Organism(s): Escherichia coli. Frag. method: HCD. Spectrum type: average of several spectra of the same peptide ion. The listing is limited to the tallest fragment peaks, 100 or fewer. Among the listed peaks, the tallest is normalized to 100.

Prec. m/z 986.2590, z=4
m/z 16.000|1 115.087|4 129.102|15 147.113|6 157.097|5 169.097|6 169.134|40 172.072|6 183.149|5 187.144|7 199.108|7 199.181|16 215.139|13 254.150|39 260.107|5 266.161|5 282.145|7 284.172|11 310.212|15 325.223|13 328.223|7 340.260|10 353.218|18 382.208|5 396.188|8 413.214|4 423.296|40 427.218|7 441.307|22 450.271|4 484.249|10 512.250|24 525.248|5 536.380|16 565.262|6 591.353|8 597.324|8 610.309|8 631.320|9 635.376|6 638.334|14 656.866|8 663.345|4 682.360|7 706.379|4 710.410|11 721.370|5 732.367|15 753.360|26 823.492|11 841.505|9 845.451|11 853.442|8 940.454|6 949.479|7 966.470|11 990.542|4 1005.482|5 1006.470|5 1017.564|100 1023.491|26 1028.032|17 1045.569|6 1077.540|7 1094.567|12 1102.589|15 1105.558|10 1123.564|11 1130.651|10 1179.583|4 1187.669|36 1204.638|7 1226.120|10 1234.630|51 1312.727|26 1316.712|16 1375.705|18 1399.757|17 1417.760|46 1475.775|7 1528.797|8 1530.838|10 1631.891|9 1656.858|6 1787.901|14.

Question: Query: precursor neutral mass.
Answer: The value is 3941.007 Da, the product of (m/z − 1.00728) and 4.

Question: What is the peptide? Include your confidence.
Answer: GVPVPPGC[Carbamidomethyl]LIDVNGVPTTNPAVMQESPLGSLLTFAEHK (prob. 99%)

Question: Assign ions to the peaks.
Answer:
y23++	1234.630
b3+	254.150
y12+	1312.727
b14+	1375.705
b4+	353.218
y13+	1399.757
y19++	1028.032
internal LLT-H2O	310.212
y10+	1102.589
y6+	732.367
a2+	129.102
y16+	1787.901
internal PPGC[Carbamidomethyl]LI	638.334
a4+	325.223
y7+	845.451
y2+	284.172
y4+	484.249
y23-NH3++	1226.120
y5+	631.320
y14+	1528.797
y12++	656.866
y3-NH3+	396.188
internal LLT	328.223
b12+	1204.638
internal ESPL	427.218
y9+	1045.569
y15+	1656.858
y1+	147.113
internal PPGC[Carbamidomethyl]L	525.248
internal NPAV	382.208
b2+	157.097
y2-H2O+	266.161
b5+	450.271
b10+	990.542
y3+	413.214

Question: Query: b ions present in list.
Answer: b2, b3, b4, b5, b10, b12 and b14.

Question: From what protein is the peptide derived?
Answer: Hydroxycarboxylate dehydrogenase B (hcxB, P30178), residues 198 to 235.